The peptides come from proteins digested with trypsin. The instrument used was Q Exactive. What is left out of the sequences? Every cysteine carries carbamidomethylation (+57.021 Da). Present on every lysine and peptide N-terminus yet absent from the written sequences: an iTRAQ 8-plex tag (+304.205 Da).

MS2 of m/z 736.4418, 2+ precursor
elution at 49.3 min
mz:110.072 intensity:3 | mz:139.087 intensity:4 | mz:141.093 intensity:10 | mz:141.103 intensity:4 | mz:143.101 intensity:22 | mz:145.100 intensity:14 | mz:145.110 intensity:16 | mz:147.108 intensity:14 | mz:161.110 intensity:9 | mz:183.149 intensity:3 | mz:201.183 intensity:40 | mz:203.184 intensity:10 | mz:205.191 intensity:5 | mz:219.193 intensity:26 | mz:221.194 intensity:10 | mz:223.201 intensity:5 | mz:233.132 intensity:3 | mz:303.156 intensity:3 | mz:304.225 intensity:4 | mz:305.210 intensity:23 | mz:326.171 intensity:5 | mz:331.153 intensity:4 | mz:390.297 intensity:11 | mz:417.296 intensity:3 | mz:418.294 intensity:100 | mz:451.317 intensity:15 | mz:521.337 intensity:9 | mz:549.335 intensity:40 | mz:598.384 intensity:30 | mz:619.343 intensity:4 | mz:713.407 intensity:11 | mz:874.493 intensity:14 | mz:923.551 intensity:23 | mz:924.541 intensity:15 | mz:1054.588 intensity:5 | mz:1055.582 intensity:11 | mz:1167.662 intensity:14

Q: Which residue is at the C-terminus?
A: That is lysine (K).

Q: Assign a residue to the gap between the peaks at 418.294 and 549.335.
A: The gap is 131.041, which matches methionine (M), residue mass 131.040.

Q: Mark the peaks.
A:
* 418.29 = b1
* 549.34 = b2
* 598.38 = y2
* 923.55 = y5
* 305.21 = cleaved tag
* 451.32 = y1
* 874.49 = b5
* 390.30 = a1
* 713.41 = y3
* 521.34 = a2
* 1054.59 = y6
* 326.17 = internal PLD

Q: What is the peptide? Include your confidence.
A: LMPLDFK, probability 95%

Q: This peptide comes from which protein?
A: Antithrombin-III (serpinC1, A0A4D6D1B9), residues 186 to 192.

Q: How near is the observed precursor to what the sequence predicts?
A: Against the calculated m/z of 736.4438, the error is -2.7 ppm.